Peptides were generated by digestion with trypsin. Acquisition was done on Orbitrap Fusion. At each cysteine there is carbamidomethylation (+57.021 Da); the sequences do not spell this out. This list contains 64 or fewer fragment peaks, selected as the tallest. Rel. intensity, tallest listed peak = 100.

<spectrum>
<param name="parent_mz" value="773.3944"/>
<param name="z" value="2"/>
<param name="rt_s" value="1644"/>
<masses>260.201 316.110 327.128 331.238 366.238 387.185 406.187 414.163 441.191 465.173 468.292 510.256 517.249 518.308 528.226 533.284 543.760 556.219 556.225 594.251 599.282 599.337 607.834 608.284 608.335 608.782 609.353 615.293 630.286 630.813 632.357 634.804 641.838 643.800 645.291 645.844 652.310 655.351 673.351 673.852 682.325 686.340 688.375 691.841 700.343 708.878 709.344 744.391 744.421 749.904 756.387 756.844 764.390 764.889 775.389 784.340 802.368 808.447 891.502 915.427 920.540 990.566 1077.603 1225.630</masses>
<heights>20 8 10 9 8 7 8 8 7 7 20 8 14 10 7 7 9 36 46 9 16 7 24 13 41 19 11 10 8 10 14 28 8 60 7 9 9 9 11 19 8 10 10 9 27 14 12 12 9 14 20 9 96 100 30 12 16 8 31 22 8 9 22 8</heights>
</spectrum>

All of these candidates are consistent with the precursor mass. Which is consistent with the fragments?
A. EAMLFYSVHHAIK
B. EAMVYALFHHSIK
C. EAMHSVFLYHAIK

Answer: C
Count the b and y ions that match: 9 for A, 7 for B and 15 for C.

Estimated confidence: firm
Explained peaks: y2+ = 260.201, y3+ = 331.238, y4+ = 468.292, a5+ = 528.226, b5+ = 556.219, b10-H2O++ = 599.282, y10++ = 607.834, b10++ = 608.284, b10++ isotope = 608.782, b11-H2O++ = 634.804, b11++ = 643.800, y11++ = 673.351, b12++ = 700.343, y12++ = 708.878, precursor-H2O++ = 764.390, precursor-NH3++ = 764.889, b7-H2O+ = 784.340, b7+ = 802.368, y7+ = 891.502, b8+ = 915.427, y8+ = 990.566, y9+ = 1077.603